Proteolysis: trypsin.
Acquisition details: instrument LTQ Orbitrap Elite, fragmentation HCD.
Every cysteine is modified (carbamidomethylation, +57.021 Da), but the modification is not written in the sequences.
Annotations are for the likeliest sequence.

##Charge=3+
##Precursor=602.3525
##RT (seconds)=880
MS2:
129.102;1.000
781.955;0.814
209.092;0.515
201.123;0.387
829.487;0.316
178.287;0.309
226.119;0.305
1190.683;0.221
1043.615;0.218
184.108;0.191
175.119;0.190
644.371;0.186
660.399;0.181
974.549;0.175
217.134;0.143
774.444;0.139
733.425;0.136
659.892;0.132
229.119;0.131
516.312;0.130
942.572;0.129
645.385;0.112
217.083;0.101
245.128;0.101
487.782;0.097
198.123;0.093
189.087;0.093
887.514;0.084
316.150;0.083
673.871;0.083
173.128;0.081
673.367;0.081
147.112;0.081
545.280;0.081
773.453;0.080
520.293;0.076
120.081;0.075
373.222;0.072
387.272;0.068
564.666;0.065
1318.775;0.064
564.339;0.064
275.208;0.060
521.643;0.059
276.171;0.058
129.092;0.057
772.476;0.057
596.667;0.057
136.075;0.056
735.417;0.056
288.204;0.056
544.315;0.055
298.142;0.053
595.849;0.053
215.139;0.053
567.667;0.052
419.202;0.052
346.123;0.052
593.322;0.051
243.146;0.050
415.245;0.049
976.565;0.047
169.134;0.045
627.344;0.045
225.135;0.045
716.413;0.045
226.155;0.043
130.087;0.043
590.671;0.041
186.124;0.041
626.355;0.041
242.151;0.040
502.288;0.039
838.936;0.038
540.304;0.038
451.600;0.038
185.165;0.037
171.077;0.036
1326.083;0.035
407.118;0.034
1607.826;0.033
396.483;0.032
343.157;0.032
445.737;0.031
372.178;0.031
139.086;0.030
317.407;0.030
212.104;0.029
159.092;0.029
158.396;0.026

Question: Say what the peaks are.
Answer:
y1 +R: 175.119
y2 +I: 288.204
y3 +V: 387.272
y4 +E: 516.312
y5 +Q: 644.371
y6 +K: 772.476
y7 +G: 829.487
y7 2+: 415.245
y8 +L: 942.572
y9 +T: 1043.615
y10 +F: 1190.683
y10 2+: 595.849
y11 +K: 1318.775
y11 2+: 659.892
y12 2+ +F: 733.425
y13 2+ +P: 781.955
y14 3+ +K: 564.339
b2 +NK: 243.146
b8: 976.565
b11 2+ +GKQ: 645.385
y5-H2O: 626.355
y5-NH3: 627.344
y13-NH3 2+: 773.453
b2-H2O: 225.135
b2-NH3: 226.119
precursor-NH3 3+: 596.667
int(KPF): 373.222
int(PFKF): 520.293
F immonium: 120.081
y11 2+ iso1: 660.399

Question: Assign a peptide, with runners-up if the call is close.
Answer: NKPFKFTLGKQEVIR
Estimated probability: 99%
Also possible: none found